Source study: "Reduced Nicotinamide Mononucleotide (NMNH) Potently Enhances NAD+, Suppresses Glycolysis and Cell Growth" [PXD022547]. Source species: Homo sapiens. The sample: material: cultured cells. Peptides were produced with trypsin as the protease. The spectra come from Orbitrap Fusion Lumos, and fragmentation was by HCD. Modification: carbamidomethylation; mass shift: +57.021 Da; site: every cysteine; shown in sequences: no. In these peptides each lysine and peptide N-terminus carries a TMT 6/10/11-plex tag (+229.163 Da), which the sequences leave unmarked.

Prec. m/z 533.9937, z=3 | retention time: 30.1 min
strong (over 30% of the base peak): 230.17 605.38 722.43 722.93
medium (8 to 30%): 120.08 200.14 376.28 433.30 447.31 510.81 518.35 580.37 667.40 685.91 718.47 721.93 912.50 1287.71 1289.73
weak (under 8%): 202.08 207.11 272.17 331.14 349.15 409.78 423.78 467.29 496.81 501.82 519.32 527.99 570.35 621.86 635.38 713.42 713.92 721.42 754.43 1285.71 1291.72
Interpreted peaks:
  376.28 y1 +K
  433.30 y2 +G
  580.37 y3 +F
  667.40 y4 +S
  754.43 y5 +S
  912.50 y7 +GT
  635.38 y8 2+ +K
  423.78 b4 2+
  467.29 b5 2+ +S
  510.81 b6 2+ +S
  527.99 p-H2O 3+
  120.08 imm F
  230.17 tag ion
Likeliest peptide: TKGTSSFGK [0.99]
Elemental formula: C63[13C]12H125N14[15N]3O20
Calculated mass: 1598.9600 Da
Mass error: -0.5 ppm
Intensity explained: 25%
From protein: Large ribosomal subunit protein eL37 (RPL37, P61927)
Neutral mass: 1598.959 Da
Residues whose order the peaks leave open: G3-T4